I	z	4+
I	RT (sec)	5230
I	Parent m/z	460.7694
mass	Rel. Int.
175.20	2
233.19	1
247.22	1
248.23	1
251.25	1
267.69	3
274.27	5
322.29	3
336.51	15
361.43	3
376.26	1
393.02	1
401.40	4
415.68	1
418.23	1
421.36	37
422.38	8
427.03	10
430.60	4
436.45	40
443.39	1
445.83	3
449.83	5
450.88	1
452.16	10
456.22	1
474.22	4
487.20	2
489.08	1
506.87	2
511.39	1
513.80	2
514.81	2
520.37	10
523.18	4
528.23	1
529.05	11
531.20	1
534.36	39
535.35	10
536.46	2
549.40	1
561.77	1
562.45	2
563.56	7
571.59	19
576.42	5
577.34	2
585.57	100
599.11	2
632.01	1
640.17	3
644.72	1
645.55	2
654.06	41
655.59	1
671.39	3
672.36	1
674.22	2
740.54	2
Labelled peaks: 175.20 (y1 +R), 274.27 (y2 +V), 421.36 (y3 +F), 534.36 (y4 +L), 267.69 (y4(2+)), 671.39 (y5 +H), 336.51 (y5(2+)), 361.43 (b1 +[TMT6plex]-M), 449.83 (b6(2+)), 529.05 (b8(2+) +GT), 585.57 (b9(2+) +L), 654.06 (b10(2+) +H), 436.45 (b10(3+)), 422.38 (y3 isotope), 535.35 (y4 isotope), 672.36 (y5 isotope)
First choice: [TMT6plex]-MGLNRPGTLHLFVR
Assignment confidence: secure
Elemental formula: C80[13C]4H139N24[15N]O19S; Calculated monoisotopic mass: 1839.0504 Da; Intensity explained: 71%; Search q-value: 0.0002; Protein: Ubiquitin-activating enzyme E1 1 (PAPYR_214, A0ABQ8UWM5); Species: Paratrimastix pyriformis; Neutral mass: 1839.048 Da

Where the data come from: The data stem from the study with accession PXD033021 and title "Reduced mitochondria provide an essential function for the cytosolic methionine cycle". Source organism: Paratrimastix pyriformis. The protein sample was treated with trypsin for digestion. The mass spectrometer used was Orbitrap Fusion, with CID as the fragmentation method. Low-resolution MS/MS; allow 0.5 m/z on fragment masses.